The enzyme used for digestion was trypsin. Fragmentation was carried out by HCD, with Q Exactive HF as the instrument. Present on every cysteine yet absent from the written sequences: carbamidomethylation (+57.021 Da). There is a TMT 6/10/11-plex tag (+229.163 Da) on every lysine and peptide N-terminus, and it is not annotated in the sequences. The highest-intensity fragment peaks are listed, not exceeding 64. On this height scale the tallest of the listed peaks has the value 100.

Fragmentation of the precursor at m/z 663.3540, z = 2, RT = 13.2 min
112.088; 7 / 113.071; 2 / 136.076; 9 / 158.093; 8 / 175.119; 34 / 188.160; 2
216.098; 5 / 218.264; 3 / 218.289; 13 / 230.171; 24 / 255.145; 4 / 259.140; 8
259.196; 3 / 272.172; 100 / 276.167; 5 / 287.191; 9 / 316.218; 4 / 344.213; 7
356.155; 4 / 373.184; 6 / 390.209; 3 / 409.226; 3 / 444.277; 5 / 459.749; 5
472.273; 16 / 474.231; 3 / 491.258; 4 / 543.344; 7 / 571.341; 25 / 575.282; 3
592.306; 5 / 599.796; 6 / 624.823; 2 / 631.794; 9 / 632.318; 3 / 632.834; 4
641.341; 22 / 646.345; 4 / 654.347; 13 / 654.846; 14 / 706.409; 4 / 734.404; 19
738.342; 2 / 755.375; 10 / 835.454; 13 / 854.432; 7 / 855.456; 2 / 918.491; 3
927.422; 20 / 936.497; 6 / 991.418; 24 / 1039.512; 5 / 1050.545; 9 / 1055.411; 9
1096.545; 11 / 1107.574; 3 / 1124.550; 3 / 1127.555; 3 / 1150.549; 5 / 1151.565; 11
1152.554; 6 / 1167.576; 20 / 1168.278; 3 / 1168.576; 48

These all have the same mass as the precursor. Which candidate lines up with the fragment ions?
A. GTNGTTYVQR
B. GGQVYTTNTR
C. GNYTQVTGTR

B, peptide GGQVYTTNTR.

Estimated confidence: 99%
Assigned peaks: 112.09 (immonium R-NH3); 136.08 (immonium Y); 158.09 (y1-NH3+); 175.12 (y1+); 230.17 (cleaved tag); 259.14 (y2-NH3+); 259.20 (a1+); 276.17 (y2+); 287.19 (b1+); 316.22 (a2+); 344.21 (b2+); 373.18 (y3-NH3+); 390.21 (y3+); 444.28 (a3+); 472.27 (b3+); 474.23 (y4-NH3+); 491.26 (y4+); 543.34 (a4+); 571.34 (b4+); 575.28 (y5-NH3+); 592.31 (y5+); 654.35 (precursor-H2O++); 654.85 (precursor-NH3++); 706.41 (a5+); 734.40 (b5+); 738.34 (y6-NH3+); 755.38 (y6+); 835.45 (b6+); 854.43 (y7+); 918.49 (b7-H2O+); 936.50 (b7+); 1039.51 (y9+); 1050.55 (b8+)